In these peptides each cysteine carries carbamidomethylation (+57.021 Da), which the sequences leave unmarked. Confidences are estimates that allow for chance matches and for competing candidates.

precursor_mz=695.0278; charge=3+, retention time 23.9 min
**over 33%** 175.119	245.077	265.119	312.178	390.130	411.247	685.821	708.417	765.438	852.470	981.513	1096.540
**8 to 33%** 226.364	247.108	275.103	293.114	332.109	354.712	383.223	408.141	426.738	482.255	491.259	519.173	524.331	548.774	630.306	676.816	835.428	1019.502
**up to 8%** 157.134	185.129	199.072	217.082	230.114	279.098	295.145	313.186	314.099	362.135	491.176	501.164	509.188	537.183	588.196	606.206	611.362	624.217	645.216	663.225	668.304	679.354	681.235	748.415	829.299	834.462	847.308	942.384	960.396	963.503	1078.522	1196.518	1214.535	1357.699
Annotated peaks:
175.119 → y_1
1019.502 → y_9
1357.699 → y_12
679.354 → y_12^2+
185.129 → b_2
157.134 → a_2
Candidates, best first:
  IATQPTNPQLPSHISEHGR (highly likely)
Mods: none
Calculated monoisotopic mass: 2082.0606 Da
Precursor mass error: +0.4 ppm
Bonds covered: 4 of 18
Protein: Mitogen-activated protein kinase kinase kinase 3 (MAP3K3, Q99759)
Species: Homo sapiens

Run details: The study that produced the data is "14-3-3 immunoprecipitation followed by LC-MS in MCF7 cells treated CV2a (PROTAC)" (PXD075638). The sample material stems from Homo sapiens. Sample conditions: strain: MCF7; material: cells; extract: pan-14-3-3 immunoprecipitation. The protein sample was treated with trypsin for digestion. Run on Orbitrap Exploris 480, fragmented with HCD.